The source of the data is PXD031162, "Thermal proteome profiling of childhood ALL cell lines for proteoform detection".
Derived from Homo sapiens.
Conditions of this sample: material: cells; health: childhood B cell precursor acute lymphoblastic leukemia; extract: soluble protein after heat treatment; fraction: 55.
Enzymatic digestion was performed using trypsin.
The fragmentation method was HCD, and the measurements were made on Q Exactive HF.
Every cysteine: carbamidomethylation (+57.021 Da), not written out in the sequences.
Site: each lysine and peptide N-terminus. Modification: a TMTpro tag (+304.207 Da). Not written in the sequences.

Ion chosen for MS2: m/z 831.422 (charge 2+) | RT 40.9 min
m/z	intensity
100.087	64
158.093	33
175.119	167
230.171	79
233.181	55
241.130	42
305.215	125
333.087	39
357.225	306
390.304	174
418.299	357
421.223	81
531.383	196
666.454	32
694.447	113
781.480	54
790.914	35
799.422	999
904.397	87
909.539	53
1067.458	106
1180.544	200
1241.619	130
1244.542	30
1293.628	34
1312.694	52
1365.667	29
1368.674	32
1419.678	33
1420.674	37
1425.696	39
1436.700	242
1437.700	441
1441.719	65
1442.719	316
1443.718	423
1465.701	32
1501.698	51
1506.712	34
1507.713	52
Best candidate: ILYSQCGDVM[Oxidation]R
Confidence in the match: 0.99
Mods: oxidation on M10
Calculated mass: 1660.8238 Da
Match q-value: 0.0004
Precursor neutral mass: 1660.829 Da
Labelled peaks: 158.093 -> y1-NH3, 175.119 -> y1, 305.215 -> tag ion, 333.087 -> internal CGD, 357.225 -> y3-CH4SO, 390.304 -> a1, 418.299 -> b1, 421.223 -> y3, 531.383 -> b2, 666.454 -> a3, 694.447 -> b3, 781.480 -> b4, 799.422 -> precursor-CH4SO++, 904.397 -> y8-CH4SO, 909.539 -> b5, 1067.458 -> y9-CH4SO, 1180.544 -> y10-CH4SO, 1241.619 -> b8, 1244.542 -> y10